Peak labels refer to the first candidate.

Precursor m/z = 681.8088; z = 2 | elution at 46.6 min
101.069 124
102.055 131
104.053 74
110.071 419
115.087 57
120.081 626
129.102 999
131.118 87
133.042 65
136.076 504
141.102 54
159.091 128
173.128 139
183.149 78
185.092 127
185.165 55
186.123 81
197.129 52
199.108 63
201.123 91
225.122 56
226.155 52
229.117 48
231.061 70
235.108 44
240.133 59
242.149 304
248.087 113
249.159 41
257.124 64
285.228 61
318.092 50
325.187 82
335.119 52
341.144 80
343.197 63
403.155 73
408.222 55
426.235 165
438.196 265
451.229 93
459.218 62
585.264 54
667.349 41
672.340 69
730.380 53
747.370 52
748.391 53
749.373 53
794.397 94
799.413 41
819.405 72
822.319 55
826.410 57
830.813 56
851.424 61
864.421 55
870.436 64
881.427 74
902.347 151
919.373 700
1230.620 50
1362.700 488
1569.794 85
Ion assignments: 248.087 is y2 +ND | 335.119 is y3 +S | 822.319 is y8 | 919.373 is y9 +P | 242.149 is b2 +LQ | 343.197 is b3 +T | 881.427 is b9 | 231.061 is y2-NH3 | 318.092 is y3-NH3 | 902.347 is y9-NH3 | 225.122 is b2-NH3 | 325.187 is b3-H2O | 426.235 is b4-H2O | 748.391 is b8-H2O | 749.373 is b8-NH3 | 341.144 is int(PGAD) | 438.196 is int(PPGAD) | 585.264 is int(PPGADF) | 101.069 is imm(Q) | 120.081 is imm(F)
Best hit: LQTTPPGADFSND (90%)
Modifications: none | Molecular formula: C58H87N15O23 | Matched intensity: 38% | Cleavages seen: 7 of 12 | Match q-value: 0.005 | Source protein: Kallikrein 1-related peptidase b26 (Klk1b26, P36369) | Observed mass: 1361.603 Da | Stretches of unproven order: L1-Q2, P6-D9, N12-D13

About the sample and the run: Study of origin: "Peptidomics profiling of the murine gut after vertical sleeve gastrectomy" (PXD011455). The origin of the sample is Mus musculus. Sample details: extract: 80% acetonitrile supernatant, HLB solid phase extraction, reduced and alkylated peptides. No digest: the peptides were measured without adding a protease. Note that the instrument was Q Exactive.